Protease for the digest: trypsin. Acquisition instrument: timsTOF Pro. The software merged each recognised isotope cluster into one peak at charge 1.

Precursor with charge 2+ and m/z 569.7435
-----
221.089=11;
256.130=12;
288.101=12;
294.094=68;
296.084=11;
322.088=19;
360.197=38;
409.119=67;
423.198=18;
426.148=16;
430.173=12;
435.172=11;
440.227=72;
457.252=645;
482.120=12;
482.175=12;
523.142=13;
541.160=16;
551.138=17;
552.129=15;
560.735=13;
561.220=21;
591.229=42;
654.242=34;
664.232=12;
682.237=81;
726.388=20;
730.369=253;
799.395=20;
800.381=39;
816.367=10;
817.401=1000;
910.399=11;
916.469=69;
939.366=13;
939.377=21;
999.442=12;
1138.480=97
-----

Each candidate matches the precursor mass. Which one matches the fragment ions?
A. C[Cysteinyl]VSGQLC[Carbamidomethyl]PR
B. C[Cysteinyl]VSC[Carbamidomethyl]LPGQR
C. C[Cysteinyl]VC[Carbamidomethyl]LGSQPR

B
Number of matched b and y ions: 5 for A, 8 for B and 4 for C.

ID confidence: strong, 90%
Explained peaks:
- 817.401: y7
- 457.252: y4
- 730.369: y6
- 1138.480: prec
- 682.237: b5
- 440.227: y4-NH3
- 916.469: y8
- 294.094: a2
- 409.119: b3
- 800.381: y7-NH3
- 360.197: y3
- 654.242: a5
- 799.395: y7-H2O
- 322.088: b2
- 551.138: b4-H2O
- 560.735: prec-H2O^2
- 664.232: b5-H2O